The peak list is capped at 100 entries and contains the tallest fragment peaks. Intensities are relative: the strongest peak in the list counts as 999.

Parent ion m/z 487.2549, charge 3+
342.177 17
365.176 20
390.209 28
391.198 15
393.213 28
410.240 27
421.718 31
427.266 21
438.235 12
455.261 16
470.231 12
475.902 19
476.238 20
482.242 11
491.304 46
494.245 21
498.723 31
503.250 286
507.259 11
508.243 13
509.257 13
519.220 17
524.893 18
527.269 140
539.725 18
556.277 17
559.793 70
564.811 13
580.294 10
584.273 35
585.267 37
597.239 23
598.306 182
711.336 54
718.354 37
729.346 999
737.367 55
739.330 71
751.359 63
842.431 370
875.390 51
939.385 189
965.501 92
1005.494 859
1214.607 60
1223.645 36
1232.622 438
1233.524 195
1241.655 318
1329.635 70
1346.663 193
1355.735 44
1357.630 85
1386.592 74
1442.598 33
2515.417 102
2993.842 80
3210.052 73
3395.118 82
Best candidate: LNNIYIMAHSGAR
Match confidence: 0.99
Other contenders: n/a
Formula: C63H102N20O18S | Source protein: DNA-directed RNA polymerase subunit beta' (rpoC, Q18CF3) | Taxon: Clostridioides difficile | Measured neutral mass: 1458.743 Da
Interpreted peaks: 390.209 y4 | 527.269 y5 | 598.306 y6 | 729.346 y7 | 365.176 y7^2 | 842.431 y8 | 421.718 y8^2 | 1005.494 y9 | 503.250 y9^2 | 559.793 y10^2 | 1232.622 y11 | 1346.663 y12 | 342.177 b3 | 455.261 b4 | 1214.607 b11 | 509.257 y5-H2O | 580.294 y6-H2O | 711.336 y7-H2O | 494.245 y9-H2O^2 | 1329.635 y12-NH3 | 438.235 b4-NH3 | 427.266 a4 | 391.198 int(NIY)

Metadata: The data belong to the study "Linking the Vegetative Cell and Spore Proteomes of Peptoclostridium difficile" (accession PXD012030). The sample was prepared from Clostridioides difficile 630. Conditions of this sample: strain: 630; method: 15N metabolic labelling; ZIC-HILIC fractionation; nanoLC FT-ICR MS/MS. The digestion used trypsin.